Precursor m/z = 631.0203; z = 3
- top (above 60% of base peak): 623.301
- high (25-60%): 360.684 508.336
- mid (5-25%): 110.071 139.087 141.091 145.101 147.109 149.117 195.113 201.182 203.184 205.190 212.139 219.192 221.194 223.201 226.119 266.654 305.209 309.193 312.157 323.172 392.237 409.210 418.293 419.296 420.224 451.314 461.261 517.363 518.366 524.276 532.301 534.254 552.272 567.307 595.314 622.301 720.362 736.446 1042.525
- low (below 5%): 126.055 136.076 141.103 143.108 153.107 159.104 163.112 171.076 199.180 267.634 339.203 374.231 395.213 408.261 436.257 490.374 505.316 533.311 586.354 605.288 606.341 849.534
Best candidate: [iTRAQ8plex]-SC[Carbamidomethyl]APPPQLLN[Deamidated]GK[iTRAQ8plex]
Assignment confidence: confident
Elemental formula: C69[13C]14H139N21[15N]2O24S
Monoisotopic mass: 1890.0494 Da
Matched intensity: 45%
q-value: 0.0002
Protein: Complement factor H (CFH, A0A452FF76)
Location: 628-639
Residues whose order the peaks leave open: P5-Q7, L9-N10
Ions assigned: 623.301: b3, 508.336: y2, 552.272: b2, 595.314: a3, 420.224: int. PPPQ, 323.172: int. PPQ, 736.446: y4, 392.237: b1, 720.362: b4, 305.209: whole tag, 1042.525: b7, 451.314: y1, 524.276: a2, 567.307: int. PQLLN[Deamidated], 534.254: b2-H2O, 849.534: y5, 339.203: int. PQL, 606.341: y3-NH3, 586.354: y8++

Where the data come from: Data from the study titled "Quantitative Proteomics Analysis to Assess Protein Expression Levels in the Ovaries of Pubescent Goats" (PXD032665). The analysed material came from Capra hircus. Recorded for this sample: strain: Anhui white goat; material: ovary; itraq mix: prepubertal and pubertal ovaries. The digest was prepared with trypsin. Run on Q Exactive HF.